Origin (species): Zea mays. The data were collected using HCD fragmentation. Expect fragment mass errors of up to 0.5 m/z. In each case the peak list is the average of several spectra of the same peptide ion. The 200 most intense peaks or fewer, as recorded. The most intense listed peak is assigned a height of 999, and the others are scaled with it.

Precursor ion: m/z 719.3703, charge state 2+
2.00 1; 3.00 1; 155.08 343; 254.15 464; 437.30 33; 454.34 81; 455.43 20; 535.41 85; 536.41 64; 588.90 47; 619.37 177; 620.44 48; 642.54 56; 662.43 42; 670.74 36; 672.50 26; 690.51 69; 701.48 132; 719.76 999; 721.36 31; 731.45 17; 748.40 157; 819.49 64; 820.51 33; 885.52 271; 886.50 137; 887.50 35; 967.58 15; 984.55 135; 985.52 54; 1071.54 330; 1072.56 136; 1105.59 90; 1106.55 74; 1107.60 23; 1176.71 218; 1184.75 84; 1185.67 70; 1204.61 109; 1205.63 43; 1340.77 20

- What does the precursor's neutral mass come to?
  The m/z less the proton mass (1.00728), all multiplied by 2, is 1436.726 Da.

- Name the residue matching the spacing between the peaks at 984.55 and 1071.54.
  The spacing of 86.99 matches serine (S), whose residue mass is 87.03.

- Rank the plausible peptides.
  * PGVLSVHEGNDVSK (almost certain)

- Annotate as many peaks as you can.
  b(2) = 155.08 | b(3) = 254.15 | b(5)-NH3 = 437.30 | b(5) = 454.34 | b(5) M+1 = 455.43 | b(6)-H2O = 535.41 | y(6) = 619.37 | y(6) M+1 = 620.44 | y(12)++ = 642.54 | y(13)++ = 670.74 | b(7)-H2O = 672.50 | b(7) = 690.51 | y(7)-NH3 = 731.45 | y(7) = 748.40 | b(8) = 819.49 | b(8) M+1 = 820.51 | y(8) = 885.52 | y(8) M+1 = 886.50 | y(9)-NH3 = 967.58 | y(9) = 984.55 | y(9) M+1 = 985.52 | y(10) = 1071.54 | y(10) M+1 = 1072.56 | b(11) = 1105.59 | b(11) M+1 = 1106.55 | y(11) = 1184.75 | y(11) M+1 = 1185.67 | b(12) = 1204.61 | b(12) M+1 = 1205.63 | y(13) = 1340.77